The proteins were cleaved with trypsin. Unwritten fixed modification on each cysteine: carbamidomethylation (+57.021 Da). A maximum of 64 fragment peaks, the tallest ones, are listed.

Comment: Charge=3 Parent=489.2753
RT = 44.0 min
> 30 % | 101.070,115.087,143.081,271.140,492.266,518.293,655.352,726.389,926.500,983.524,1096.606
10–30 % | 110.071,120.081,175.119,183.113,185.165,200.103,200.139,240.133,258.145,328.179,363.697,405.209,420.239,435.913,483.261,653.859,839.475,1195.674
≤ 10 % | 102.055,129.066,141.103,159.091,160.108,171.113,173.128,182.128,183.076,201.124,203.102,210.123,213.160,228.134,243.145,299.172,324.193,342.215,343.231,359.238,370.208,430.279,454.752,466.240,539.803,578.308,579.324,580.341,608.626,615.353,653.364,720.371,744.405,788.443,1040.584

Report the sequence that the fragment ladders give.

The precursor appears at m/z 489.2753 with charge 3+; its neutral mass is 1464.804 Da.

y ladder from the C-terminus, baseline water + proton = 19.018:
y1 175.119: +156.101 = R
y3 405.209: +230.090 = a gap that could be E + T, or M + V
y4 518.293: +113.084 = L/I
y5 655.352: +137.059 = H
y6 726.389: +71.037 = A
y7 839.475: +113.086 = L/I
y8 926.500: +87.025 = S
y9 983.524: +57.024 = G
y10 1096.606: +113.082 = L/I
y11 1195.674: +99.068 = V
The whole peptide (MH+) lies 270.14 above the last y ion, matching a gap that could be N + R

Series: b; read from: N-terminus; start: a proton (1.007):
b2 143.081: +142.074 = a gap consistent with A + A
b3 271.140: +128.059 = Q
b4 370.208: +99.068 = V

Combined: [gap 142.074]QVLGSLAHL[gap 230.090]R. These steps give only the mass of each gap. I and L are not distinguished.

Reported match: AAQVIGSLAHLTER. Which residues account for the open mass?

AA weighs 142.074, for the gap of 142.074.
TE weighs 230.090, for the gap of 230.090.
The whole peptide comes to 1464.805 Da, against 1464.804 measured.

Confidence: confident, 99%
Peaks accounted for:
imm Q: 101.070
imm E: 102.055
imm H: 110.071
a2: 115.087
b2: 143.081
internal-IG: 171.113
internal-SL-CO: 173.128
y1: 175.119
internal-SL-H2O: 183.113
internal-VI-CO: 185.165
internal-AQ: 200.103
internal-QV-CO: 200.139
internal-SL: 201.124
internal-VI: 213.160
internal-QV: 228.134
internal-IGS-H2O: 240.133
a3: 243.145
internal-IGS: 258.145
b3: 271.140
internal-AQV: 299.172
y5++: 328.179
a4: 342.215
y6++: 363.697
b4: 370.208
y3: 405.209
y7++: 420.239
y8-H2O++: 454.752
y9-H2O++: 483.261
y9++: 492.266
y4: 518.293
y10-H2O++: 539.803
y12-H2O++: 653.364
y12-NH3++: 653.859
y5: 655.352
y6: 726.389
y7: 839.475
y8: 926.500
y9: 983.524
y10: 1096.606
y11: 1195.674